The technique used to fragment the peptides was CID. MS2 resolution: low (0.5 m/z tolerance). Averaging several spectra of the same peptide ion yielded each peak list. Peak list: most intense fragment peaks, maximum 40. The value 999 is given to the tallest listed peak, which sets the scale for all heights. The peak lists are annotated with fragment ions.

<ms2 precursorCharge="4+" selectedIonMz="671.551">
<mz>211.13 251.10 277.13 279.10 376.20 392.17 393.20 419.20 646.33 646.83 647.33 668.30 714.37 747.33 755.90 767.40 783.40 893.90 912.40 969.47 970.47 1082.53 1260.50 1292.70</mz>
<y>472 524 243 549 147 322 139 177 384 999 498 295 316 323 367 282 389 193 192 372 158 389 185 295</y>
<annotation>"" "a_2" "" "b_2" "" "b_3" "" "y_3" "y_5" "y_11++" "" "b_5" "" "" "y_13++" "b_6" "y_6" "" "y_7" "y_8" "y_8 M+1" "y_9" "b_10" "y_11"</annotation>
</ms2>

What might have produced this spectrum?
DYIFEVMDC[Carbamidomethyl]SMPLIGEHQVEDR, probability 0.99

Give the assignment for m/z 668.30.
The signal at m/z 668.30 corresponds to b_5, namely the first 5 residues (DYIFE), charge 1+.